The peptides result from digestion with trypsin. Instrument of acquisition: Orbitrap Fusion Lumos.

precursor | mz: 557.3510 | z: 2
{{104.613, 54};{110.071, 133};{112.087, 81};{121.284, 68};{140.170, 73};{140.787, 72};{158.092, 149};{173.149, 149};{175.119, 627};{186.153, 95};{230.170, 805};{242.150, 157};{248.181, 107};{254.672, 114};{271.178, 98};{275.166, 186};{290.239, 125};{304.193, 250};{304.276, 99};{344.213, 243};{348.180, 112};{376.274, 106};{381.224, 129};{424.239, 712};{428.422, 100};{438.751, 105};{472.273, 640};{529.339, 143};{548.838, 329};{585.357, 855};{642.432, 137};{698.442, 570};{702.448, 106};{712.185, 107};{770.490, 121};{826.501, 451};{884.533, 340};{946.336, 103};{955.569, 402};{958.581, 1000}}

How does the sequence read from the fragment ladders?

The precursor, m/z 557.3510 with charge state 2+, has neutral mass 1112.687 Da.

Take water plus a proton (19.018) as the start and read the y series from the C-terminus:
y1 175.119: +156.101 = R
y 642.432: +467.313 = an unread stretch
y 770.490: +128.058 = Q
Gap from the last y ion to MH+: 343.20 = N with the terminal +229.16

For the b series, read from the N-terminus and start from a proton (1.007):
b1 344.213: +343.206 = N with the terminal +229.16
b2 472.273: +128.060 = Q
b3 585.357: +113.084 = L/I
b4 698.442: +113.085 = L/I
b5 826.501: +128.059 = Q
Step from the last b ion to MH+ less water: 269.18 = a gap that may be L/I + R (this step gives no order)

b 826.501 plus y 175.119 differs from the neutral mass plus two protons by 113.08 = L/I

[+229.1629]-NQLLQLR is the matched peptide, and its calculated mass is 1112.687 Da. The mass differences alone cannot distinguish L from I.

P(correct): 0.99
Ions assigned: {"immonium R-NH3": 112.087, "y1-NH3": 158.092, "y1": 175.119, "tag ion": 230.170, "int QL": 242.150, "y2-NH3": 271.178, "b1": 344.213, "b2": 472.273, "parent-NH3²⁺": 548.838, "b3": 585.357, "y5": 642.432, "b4": 698.442, "y6": 770.490, "b5": 826.501}